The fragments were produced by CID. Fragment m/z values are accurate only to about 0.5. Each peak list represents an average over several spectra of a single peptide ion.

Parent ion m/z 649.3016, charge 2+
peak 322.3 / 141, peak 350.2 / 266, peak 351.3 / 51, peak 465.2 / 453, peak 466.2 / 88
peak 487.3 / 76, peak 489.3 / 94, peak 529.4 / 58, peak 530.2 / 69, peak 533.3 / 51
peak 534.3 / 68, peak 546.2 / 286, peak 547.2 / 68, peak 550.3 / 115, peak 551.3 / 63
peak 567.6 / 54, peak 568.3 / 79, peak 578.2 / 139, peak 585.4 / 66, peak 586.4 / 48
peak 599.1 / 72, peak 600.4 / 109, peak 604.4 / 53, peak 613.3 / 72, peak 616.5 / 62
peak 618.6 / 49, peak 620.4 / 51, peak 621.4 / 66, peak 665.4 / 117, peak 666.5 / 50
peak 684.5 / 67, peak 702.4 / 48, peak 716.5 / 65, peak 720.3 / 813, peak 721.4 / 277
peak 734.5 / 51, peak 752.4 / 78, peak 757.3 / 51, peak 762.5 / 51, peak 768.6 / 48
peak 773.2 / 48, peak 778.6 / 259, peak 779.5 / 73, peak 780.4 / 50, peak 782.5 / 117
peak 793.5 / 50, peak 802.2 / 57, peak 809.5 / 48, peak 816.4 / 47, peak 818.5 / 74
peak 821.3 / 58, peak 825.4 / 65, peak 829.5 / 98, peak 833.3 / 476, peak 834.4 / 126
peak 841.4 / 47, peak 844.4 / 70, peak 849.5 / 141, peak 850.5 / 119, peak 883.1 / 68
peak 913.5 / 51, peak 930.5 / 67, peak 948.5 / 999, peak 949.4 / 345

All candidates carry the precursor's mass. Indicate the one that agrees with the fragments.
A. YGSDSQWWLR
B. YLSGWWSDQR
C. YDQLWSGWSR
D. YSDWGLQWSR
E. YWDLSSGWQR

Candidate E: YWDLSSGWQR. Matched b and y ions stand at 1 for A, 2 for B, 4 for C, 2 for D and 12 for E.

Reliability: 0.99
Ion assignments: {"322.3": "a2", "350.2": "b2", "351.3": "b2+i", "465.2": "b3", "466.2": "b3+i", "489.3": "y3", "546.2": "y4", "547.2": "y4+i", "550.3": "a4", "578.2": "b4", "665.4": "b5", "666.5": "b5+i", "702.4": "y6-18", "720.3": "y6", "721.4": "y6+i", "752.4": "b6", "809.5": "b7", "816.4": "y7-17", "833.3": "y7", "834.4": "y7+i", "930.5": "y8-18", "948.5": "y8", "949.4": "y8+i"}